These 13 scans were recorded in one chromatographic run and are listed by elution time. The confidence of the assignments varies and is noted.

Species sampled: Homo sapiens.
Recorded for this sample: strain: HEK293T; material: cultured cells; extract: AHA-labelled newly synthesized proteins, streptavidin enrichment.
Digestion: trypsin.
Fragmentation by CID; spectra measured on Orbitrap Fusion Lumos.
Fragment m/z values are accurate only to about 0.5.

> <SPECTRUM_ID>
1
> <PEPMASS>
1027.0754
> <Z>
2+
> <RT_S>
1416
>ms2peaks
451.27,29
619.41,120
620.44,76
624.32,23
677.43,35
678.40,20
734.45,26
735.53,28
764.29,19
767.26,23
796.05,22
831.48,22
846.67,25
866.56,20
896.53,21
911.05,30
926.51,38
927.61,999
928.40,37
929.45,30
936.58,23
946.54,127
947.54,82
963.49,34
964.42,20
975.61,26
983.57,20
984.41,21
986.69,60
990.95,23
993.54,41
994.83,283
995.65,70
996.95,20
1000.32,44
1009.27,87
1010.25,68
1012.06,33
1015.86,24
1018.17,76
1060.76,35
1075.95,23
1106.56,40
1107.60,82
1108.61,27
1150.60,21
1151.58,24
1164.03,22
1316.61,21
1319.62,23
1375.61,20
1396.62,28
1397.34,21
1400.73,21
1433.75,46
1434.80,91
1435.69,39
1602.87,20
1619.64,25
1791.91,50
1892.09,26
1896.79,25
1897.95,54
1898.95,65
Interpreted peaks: y(6)+ = 946.54; y(3)+ = 619.41; y(6)+ isotope = 947.54; b(11)+ = 1433.75; b(7)+ = 993.54; b(8)+ = 1106.56; b(4)+ = 677.43; y(1)+ = 451.27; b(7)-H2O+ = 975.61; y(4)+ = 734.45; y(5)-H2O+ = 831.48; b(4)+ isotope = 678.40
Peptide call: (tmtpro)-ATSISTQLPDDPAK(tmtpro) selected as M+1 85%
Protein's organism: Homo sapiens
Measured neutral mass: 2052.136 Da (M+1 peak)

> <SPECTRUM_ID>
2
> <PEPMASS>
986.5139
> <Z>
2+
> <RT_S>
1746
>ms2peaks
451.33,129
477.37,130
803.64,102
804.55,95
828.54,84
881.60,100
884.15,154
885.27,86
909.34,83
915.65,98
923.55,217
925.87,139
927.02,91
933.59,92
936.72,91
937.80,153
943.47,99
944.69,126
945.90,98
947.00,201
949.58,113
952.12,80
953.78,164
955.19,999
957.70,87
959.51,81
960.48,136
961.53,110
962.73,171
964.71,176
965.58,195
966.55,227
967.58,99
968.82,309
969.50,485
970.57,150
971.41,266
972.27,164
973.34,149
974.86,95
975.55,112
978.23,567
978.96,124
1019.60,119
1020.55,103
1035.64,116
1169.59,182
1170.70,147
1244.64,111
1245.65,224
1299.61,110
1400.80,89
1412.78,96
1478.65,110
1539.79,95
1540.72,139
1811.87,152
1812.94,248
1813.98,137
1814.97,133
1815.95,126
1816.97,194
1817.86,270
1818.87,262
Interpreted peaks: b(10)+ = 1299.61; b(11)+ = 1400.80
Peptide call: (tmtpro)-PEGSEPPGFPTSGPRR 45%
Measured neutral mass: 1971.013 Da

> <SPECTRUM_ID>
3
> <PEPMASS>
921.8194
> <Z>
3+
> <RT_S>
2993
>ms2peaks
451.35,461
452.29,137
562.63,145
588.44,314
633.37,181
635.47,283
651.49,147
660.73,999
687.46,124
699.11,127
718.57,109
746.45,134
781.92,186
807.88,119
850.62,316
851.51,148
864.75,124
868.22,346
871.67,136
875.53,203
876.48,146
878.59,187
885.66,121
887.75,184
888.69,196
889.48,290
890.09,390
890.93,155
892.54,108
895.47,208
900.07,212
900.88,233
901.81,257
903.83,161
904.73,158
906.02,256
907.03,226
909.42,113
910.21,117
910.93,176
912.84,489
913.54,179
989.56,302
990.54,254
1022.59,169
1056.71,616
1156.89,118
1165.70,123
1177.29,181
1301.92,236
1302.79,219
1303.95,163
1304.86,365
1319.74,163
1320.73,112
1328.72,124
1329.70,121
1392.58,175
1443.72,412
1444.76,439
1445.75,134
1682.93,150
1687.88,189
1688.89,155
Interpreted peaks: y(9)++ = 660.73; y(16)-H2O++ = 1056.71; y(1)+ = 451.35; b(10)+ isotope = 1444.76; b(10)+ = 1443.72; y(4)+ = 850.62; y(2)+ = 588.44; b(6)+ = 989.56; b(5)+ = 875.53; y(13)-H2O++ = 878.59; y(13)++ = 887.75; b(3)+ = 633.37; y(6)+ = 1022.59; y(9)+ = 1319.74; y(4)+ isotope = 851.51; y(9)-H2O++ = 651.49; b(5)+ isotope = 876.48; y(7)++ = 562.63; y(1)+ isotope = 452.29; b(4)+ = 746.45; y(3)+ = 687.46; b(9)+ = 1328.72; y(18)++ = 1165.70; b(9)+ isotope = 1329.70; b(18)++ or y(18)-H2O++ = 1156.89; y(9)+ isotope = 1320.73
Peptide call: (tmtpro)-QAEIENPLEDPVTGDYVHK(tmtpro) selected as M+1 30%; alternatively (tmtpro)-QAEIEN(deam)PLEDPVTGDYVHK(tmtpro) 15%
Measured neutral mass: 2762.436 Da (M+1 peak)

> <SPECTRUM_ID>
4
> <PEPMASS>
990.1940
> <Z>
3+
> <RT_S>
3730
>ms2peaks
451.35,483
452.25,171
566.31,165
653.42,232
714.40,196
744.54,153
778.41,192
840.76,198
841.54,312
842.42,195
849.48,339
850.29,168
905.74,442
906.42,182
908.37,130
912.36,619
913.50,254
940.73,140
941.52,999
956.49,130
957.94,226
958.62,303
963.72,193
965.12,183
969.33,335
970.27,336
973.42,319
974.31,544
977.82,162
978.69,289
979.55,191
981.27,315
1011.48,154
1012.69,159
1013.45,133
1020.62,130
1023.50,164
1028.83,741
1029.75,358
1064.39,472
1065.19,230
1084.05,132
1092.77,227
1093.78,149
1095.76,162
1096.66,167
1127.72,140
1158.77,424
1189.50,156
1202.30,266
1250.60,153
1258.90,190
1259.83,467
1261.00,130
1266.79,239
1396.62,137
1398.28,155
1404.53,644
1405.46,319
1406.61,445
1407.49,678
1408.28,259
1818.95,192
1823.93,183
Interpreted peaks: b(12)++ = 1028.83; y(6)+ = 912.36; y(1)+ = 451.35; b(13)++ = 1064.39; b(10)++ = 905.74; y(8)+ or b(15)++ = 1158.77; b(9)++ = 849.48; y(12)++ = 973.42; y(5)+ = 841.54; y(6)+ isotope = 913.50; y(3)+ = 653.42; b(9)-H2O++ = 840.76; y(5)+ isotope = 842.42; y(2)+ = 566.31; b(6)+ = 1023.50; y(14)++ = 1095.76; y(7)+ = 1011.48; b(14)-H2O++ = 1084.05; b(5)+ = 908.37
Peptide call: (tmtpro)-FN(deam)PDEDK(tmtpro)QNLFVAGMSDK(tmtpro) 65%; alternatively (tmtpro)-FNPDEDK(tmtpro)QN(deam)LFVAGMSDK(tmtpro) 10%; alternatively (tmtpro)-FNPDEDK(tmtpro)Q(deam)NLFVAGMSDK(tmtpro) 10%
Protein's organism: Homo sapiens
Measured neutral mass: 2967.560 Da

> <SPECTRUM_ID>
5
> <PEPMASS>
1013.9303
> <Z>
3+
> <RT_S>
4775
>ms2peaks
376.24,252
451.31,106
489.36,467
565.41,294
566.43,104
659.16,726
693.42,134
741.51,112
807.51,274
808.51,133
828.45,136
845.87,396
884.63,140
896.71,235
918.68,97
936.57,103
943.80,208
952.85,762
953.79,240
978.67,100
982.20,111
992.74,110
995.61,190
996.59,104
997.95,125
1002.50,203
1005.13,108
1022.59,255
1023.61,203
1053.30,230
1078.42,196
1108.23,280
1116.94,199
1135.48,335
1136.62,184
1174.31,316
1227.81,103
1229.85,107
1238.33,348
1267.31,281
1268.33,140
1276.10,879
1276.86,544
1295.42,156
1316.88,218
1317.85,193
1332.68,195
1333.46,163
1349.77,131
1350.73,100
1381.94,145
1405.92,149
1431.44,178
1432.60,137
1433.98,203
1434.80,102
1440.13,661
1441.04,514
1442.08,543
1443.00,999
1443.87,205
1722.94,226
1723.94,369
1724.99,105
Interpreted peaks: y(18)++ = 1276.10; b(12)++ = 952.85; b(7)++ = 659.16; b(2)+ = 489.36; b(10)++ = 845.87; y(13)+ = 1723.94; b(17)++ = 1238.33; y(15)++ = 1135.48; b(16)++ = 1174.31; y(3)+ = 565.41; b(1)+ = 376.24; b(7)+ = 1316.88; b(12)-H2O++ = 943.80; b(15)++ = 1116.94; y(19)++ or y(10)-H2O+ = 1332.68; b(7)+ isotope = 1317.85; y(8)+ = 1136.62; b(19)++ = 1295.42; b(6)+ = 884.63; y(4)+ = 693.42; y(5)+ = 808.51; y(1)+ = 451.31; y(13)+ isotope = 1724.99; y(3)+ isotope = 566.43; y(6)+ = 936.57; y(17)++ = 1227.81
Peptide call: (tmtpro)-ALPGQLK(tmtpro)PFETLLSQN(deam)QGGK(tmtpro) 45%; alternatively (tmtpro)-ALPGQLK(tmtpro)PFETLLSQ(deam)NQGGK(tmtpro) 40%
Protein's organism: Homo sapiens
Measured neutral mass: 3038.769 Da

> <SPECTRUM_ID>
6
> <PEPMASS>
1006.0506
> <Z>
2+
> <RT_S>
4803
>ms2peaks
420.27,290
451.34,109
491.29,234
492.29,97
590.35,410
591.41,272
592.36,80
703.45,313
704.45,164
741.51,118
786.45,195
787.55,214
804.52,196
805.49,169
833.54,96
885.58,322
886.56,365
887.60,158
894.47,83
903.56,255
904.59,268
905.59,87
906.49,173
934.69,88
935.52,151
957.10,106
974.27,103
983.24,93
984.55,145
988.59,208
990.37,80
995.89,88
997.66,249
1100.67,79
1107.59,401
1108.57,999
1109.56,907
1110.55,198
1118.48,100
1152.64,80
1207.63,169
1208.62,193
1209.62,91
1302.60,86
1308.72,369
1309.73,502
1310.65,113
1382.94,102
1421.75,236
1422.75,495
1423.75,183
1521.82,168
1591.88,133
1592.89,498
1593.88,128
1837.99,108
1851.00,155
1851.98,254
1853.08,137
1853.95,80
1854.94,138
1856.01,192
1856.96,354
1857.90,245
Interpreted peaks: y(9)+ = 1108.57; b(3)+ = 590.35; y(11)+ = 1308.72; b(6)-H2O+ = 885.58; b(4)+ = 703.45; b(1)+ = 420.27; b(6)+ = 903.56; y(12)+ = 1421.75; b(2)+ = 491.29; y(14)-H2O++ or b(5)-NH3+ = 787.55; b(5)+ = 804.52; b(5)-H2O+ = 786.45; y(10)+ = 1207.63; b(4)+ isotope = 704.45; y(14)+ = 1591.88; b(2)+ isotope = 492.29; y(7)-H2O+ = 894.47
Peptide call: (tmtpro)-DAVITVPVFFNQ(deam)AER 25%; alternatively (tmtpro)-DAVITVPVFFN(deam)QAER 10%
Measured neutral mass: 2010.087 Da

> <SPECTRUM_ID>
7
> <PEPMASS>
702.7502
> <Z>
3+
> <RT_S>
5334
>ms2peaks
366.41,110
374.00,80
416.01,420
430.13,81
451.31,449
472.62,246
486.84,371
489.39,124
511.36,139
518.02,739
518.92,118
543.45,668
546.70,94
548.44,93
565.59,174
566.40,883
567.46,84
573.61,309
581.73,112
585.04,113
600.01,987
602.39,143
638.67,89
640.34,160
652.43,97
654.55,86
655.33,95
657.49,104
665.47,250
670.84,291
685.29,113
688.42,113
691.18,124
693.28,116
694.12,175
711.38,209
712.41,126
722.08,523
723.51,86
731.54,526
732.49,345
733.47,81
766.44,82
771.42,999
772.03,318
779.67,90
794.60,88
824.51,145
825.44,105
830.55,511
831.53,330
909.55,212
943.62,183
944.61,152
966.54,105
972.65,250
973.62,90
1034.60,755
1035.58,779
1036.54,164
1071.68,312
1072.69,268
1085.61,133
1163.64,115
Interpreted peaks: y(9)+ = 1034.60; y(9)++ = 518.02; b(4)+ = 731.54; b(5)+ = 830.55; b(5)+ isotope = 831.53; b(7)+ = 1071.68; b(7)+ isotope = 1072.69; y(6)+ = 711.38; b(6)+ = 943.62; y(5)+ = 640.34; y(7)+ = 824.51; b(3)+ = 602.39; y(4)+ = 511.36; y(6)+ isotope = 712.41; b(2)+ = 489.39; b(8)++ = 585.04; b(15)++ = 966.54; y(11)++ = 638.67
Peptide call: (tmtpro)-ALIEVLQPLIAEHQAR selected as M+1 75%; alternatively (tmtpro)-ALIEVLQ(deam)PLIAEHQAR 10%
Protein's organism: Homo sapiens
Measured neutral mass: 2105.229 Da (M+1 peak)

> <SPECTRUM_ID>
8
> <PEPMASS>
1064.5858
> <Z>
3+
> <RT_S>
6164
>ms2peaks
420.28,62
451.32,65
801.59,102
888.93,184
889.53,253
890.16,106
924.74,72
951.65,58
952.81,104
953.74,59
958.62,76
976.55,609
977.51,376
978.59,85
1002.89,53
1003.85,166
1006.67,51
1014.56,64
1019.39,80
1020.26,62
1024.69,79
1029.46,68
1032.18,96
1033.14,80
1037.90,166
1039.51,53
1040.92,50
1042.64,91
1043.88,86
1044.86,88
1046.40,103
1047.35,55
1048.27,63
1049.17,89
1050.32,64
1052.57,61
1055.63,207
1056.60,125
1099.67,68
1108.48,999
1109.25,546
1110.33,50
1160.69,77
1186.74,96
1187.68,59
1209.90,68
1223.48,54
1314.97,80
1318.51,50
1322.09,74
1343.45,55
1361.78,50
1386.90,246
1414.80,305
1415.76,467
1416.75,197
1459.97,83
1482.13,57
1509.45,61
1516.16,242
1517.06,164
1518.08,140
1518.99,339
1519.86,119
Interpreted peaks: nothing assigned
Peptide call: no confident match
Measured neutral mass: 3190.736 Da

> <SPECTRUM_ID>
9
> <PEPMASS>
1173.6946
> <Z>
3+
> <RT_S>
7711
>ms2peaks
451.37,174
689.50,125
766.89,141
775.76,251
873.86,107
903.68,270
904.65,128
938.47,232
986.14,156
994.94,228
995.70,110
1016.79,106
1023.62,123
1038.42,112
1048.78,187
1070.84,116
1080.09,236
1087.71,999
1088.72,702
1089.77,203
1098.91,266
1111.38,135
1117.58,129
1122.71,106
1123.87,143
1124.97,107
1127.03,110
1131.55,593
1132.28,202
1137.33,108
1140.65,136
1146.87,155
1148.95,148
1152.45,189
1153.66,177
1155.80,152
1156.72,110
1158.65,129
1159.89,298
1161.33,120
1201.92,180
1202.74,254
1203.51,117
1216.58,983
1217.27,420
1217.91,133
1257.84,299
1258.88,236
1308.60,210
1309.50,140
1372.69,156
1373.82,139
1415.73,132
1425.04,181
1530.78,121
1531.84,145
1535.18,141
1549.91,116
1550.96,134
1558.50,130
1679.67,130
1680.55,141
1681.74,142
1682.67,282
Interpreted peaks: b(18)++ = 1216.58; y(7)+ = 1088.72; b(16)++ = 1131.55; b(17)++ = 1159.89; b(6)+ = 903.68; b(9)++ = 775.76; y(9)+ = 1258.88; b(13)++ = 994.94; b(20)++ = 1308.60; y(7)+ isotope = 1089.77; y(8)+ or y(17)++ = 1201.92; y(1)+ = 451.37; y(12)+ = 1531.84; b(24)++ = 1535.18; y(24)++ = 1558.50; y(5)+ = 904.65; b(4)+ = 689.50; b(14)++ = 1038.42; b(11)++ = 873.86; b(7)+ = 1016.79
Peptide call: (tmtpro)-VLGDTLLTK(tmtpro)PVEISADGLPSPN(deam)QLK(tmtpro) 30%; alternatively (tmtpro)-VLGDTLLTK(tmtpro)PVEISADGLPSPNQ(deam)LK(tmtpro) 30%; alternatively (tmtpro)-VLGDTLLTK(tmtpro)PVEISADGLPSPNQLK(tmtpro) selected as M+1 10%
Measured neutral mass: 3518.062 Da

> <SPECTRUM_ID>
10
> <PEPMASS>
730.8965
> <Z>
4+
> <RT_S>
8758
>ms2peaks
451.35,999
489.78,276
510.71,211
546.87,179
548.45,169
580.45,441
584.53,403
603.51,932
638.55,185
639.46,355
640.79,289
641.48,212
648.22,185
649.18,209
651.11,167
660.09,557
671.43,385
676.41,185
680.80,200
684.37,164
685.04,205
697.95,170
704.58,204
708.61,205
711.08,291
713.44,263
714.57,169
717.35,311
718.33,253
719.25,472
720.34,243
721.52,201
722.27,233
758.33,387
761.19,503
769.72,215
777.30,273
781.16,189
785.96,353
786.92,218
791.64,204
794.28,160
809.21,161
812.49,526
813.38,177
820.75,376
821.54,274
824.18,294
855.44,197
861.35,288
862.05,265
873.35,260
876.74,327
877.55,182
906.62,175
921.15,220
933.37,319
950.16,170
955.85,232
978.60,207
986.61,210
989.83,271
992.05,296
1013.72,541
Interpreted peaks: y(1)+ = 451.35; b(13)++ = 812.49; y(2)+ = 580.45; y(13)++ = 820.75; b(15)++ = 876.74; b(16)++ = 933.37; y(12)++ or b(12)++ = 777.30; b(17)++ = 989.83; y(4)+ = 855.44
Peptide call: (tmtpro)-LTADDEAFLSANAGAILSQFEK(tmtpro) selected as M+1 80%; alternatively (tmtpro)-LTADDEAFLSAN(deam)AGAILSQFEK(tmtpro) 5%
Protein's organism: Homo sapiens
Measured neutral mass: 2919.557 Da (M+1 peak)

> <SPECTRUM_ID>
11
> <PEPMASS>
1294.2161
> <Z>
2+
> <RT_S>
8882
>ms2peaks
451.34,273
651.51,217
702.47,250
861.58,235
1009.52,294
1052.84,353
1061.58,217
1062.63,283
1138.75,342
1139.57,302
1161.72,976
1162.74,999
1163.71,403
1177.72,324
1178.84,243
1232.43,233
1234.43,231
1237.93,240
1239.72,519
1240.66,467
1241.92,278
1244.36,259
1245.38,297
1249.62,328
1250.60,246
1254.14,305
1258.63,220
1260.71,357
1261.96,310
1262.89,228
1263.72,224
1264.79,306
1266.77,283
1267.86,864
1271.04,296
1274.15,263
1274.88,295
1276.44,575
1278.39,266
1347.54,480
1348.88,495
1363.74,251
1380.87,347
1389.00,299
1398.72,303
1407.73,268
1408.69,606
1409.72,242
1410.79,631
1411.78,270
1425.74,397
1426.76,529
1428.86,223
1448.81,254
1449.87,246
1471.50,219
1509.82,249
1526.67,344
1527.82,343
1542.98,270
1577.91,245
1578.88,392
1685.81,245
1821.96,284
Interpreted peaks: y(7)+ = 1161.72; b(10)-NH3+ = 1408.69; b(9)+ = 1239.72; b(9)+ isotope = 1240.66; b(10)+ = 1425.74; b(8)+ = 1138.75; b(8)+ isotope = 1139.57; b(7)+ = 1009.52; y(1)+ = 451.34; b(10)-H2O+ = 1407.73; y(9)+ = 1448.81; y(9)+ isotope = 1449.87; y(10)+ = 1577.91; b(10)-NH3+ isotope = 1409.72; y(5)-NH3+ = 861.58; y(3)+ = 651.51
Peptide call: (tmtpro)-NSLFGSVETWPWQVLSK(tmtpro) selected as M+1 85%
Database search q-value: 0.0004
Protein's organism: Homo sapiens
Measured neutral mass: 2586.418 Da (M+1 peak)

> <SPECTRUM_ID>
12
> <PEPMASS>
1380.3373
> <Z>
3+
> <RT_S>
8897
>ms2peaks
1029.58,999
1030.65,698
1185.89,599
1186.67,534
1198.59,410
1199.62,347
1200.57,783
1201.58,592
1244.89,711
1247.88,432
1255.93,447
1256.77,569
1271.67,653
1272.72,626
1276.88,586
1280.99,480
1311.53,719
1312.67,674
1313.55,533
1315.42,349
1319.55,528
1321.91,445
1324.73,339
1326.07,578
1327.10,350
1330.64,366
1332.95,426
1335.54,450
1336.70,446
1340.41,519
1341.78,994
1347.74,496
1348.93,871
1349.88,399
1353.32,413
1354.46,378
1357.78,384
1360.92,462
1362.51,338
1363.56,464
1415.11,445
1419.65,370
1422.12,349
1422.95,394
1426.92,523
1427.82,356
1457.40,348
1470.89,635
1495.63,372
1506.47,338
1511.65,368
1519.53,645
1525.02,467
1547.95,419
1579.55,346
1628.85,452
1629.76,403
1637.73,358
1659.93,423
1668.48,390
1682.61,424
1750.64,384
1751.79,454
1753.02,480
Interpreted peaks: y(8)+ = 1029.58; y(10)+ = 1200.57; b(9)+ = 1311.53; y(8)+ isotope = 1030.65; b(9)+ isotope = 1312.67; y(11)+ = 1271.67; y(11)+ isotope = 1272.72; y(10)+ isotope = 1201.58; b(22)++ = 1360.92; y(14)+ = 1628.85; b(20)++ = 1255.93; b(19)++ = 1198.59; y(14)+ isotope = 1629.76
Peptide call: (tmtpro)-SMMQSLSQNPDLAAQMMLNNPLFAGNPQLQEQMR selected as M+1 30%
Measured neutral mass: 4137.990 Da (M+1 peak)

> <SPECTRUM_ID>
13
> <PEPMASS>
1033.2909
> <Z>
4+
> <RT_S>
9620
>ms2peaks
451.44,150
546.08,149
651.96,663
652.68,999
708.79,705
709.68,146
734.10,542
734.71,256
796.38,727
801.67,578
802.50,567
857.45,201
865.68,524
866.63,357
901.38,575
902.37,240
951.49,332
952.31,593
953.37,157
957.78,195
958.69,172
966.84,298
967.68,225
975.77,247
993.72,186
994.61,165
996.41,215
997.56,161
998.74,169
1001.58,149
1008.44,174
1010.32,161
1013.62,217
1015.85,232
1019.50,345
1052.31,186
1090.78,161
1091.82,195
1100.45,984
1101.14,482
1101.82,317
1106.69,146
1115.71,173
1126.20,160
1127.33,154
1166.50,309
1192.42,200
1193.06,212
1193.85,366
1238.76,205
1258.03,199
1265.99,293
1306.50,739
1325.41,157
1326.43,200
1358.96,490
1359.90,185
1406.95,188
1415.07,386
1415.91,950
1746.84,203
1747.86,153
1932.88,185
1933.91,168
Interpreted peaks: y(17)++ = 1100.45; y(10)+ = 1415.91; y(10)++ = 708.79; y(9)++ = 651.96; y(11)++ = 801.67; y(13)++ = 901.38; y(17)+++ = 734.10; y(12)++ = 865.68; b(24)++ = 1415.07; b(16)++ = 966.84; y(4)+ = 734.71; y(18)++ or b(21)-NH3++ = 1193.06; y(19)++ = 1258.03; b(16)-H2O++ = 957.78; y(15)++ = 1008.44; y(7)+ = 1090.78; y(1)+ = 451.44; y(7)++ = 546.08
Peptide call: NTPFLYDLVMTHALEWPSLTAQWLPDVTRPEGK(tmtpro) 90%
Error: +0.9 ppm
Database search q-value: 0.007
Protein's organism: Homo sapiens
Measured neutral mass: 4129.134 Da